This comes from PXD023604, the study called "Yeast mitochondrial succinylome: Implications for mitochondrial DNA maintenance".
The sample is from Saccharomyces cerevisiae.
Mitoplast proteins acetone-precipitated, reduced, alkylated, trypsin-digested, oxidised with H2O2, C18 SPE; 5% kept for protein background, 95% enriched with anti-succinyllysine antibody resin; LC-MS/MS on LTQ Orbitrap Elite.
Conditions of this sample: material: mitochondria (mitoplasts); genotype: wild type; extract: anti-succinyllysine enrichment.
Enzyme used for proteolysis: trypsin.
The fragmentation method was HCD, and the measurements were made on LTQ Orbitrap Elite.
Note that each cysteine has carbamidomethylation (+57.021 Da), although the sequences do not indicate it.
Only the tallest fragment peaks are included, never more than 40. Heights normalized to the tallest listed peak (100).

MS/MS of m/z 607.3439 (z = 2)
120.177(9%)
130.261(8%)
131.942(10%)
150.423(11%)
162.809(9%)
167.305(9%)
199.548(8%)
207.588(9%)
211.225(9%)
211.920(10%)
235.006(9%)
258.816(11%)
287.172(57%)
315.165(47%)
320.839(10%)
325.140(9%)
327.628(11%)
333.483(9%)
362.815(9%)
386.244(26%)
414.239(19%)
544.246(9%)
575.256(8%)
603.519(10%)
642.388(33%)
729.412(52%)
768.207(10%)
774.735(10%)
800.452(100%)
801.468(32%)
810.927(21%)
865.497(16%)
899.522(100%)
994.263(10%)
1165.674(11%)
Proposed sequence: GSGIVASPAVK[+100.0160]K - 0.55; or GSGIVASPAVKK[+100.0160] - 0.35
Fragment annotation for the leading candidate: {"287.172": "a4", "315.165": "b4", "386.244": "a5", "414.239": "b5", "642.388": "y5", "729.412": "y6", "800.452": "y7", "899.522": "y8"}